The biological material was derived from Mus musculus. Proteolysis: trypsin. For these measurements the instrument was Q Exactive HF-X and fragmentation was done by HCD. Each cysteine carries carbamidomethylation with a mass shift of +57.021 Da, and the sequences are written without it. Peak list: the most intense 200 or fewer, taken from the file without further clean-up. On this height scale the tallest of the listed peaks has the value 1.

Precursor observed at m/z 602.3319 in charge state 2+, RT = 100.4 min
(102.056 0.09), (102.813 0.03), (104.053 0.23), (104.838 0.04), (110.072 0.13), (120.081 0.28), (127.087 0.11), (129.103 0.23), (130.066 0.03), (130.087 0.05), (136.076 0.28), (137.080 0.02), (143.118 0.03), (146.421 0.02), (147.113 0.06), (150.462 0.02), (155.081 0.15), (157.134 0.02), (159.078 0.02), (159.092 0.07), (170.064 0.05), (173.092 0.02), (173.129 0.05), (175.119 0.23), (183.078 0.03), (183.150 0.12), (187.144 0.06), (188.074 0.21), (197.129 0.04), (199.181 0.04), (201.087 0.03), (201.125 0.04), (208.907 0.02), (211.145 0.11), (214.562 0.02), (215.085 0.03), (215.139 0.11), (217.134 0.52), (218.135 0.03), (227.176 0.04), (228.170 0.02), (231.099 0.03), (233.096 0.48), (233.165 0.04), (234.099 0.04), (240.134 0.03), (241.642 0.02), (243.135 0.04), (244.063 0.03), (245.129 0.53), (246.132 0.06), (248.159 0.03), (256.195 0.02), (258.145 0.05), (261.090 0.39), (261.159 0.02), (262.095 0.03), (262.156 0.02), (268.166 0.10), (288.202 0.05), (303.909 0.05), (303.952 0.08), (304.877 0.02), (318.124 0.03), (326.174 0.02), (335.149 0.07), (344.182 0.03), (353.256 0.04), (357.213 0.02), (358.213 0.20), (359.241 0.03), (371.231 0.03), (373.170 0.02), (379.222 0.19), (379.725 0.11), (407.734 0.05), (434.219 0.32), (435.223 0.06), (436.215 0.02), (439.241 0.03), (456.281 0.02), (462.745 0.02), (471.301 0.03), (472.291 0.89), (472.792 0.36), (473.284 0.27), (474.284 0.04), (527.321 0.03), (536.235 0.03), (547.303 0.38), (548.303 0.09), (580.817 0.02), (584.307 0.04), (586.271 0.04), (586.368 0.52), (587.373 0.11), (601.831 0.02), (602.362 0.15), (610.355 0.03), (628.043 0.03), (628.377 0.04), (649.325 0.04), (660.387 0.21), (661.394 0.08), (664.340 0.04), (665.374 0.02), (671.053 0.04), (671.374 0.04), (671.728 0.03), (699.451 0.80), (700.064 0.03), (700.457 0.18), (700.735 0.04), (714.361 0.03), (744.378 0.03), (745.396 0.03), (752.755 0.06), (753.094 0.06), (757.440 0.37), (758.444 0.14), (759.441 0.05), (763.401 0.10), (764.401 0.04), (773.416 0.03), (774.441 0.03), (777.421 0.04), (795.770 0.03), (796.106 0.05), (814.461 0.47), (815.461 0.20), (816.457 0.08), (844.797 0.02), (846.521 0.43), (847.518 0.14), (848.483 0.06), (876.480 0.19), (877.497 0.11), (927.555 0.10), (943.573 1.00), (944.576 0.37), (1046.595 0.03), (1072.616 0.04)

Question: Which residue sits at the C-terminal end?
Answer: It is arginine (R).

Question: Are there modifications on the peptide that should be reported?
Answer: No, none to report.

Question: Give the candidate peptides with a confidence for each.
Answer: {"MEPFLLNAIR": 0.99}

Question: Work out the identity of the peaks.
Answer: 175.12 (y1+); 288.20 (y2+); 359.24 (y3+); 473.28 (y4+); 586.37 (y5+); 699.45 (y6+); 846.52 (y7+); 943.57 (y8+); 472.29 (y8++); 1072.62 (y9+); 261.09 (b2+); 233.10 (a2+); 199.18 (LL-CO internal); 217.13 (PF-CO internal); 227.18 (LL internal); 233.17 (FL-CO internal); 245.13 (PF internal); 261.16 (FL internal); 358.21 (PFL internal); 102.06 (immonium E); 104.05 (immonium M); 120.08 (immonium F); 218.14 (PF-CO internal isotope); 234.10 (a2+ isotope); 246.13 (PF internal isotope); 262.10 (b2+ isotope); 472.79 (y8++ isotope); 474.28 (y4+ isotope); 587.37 (y5+ isotope); 700.46 (y6+ isotope); 847.52 (y7+ isotope); 944.58 (y8+ isotope)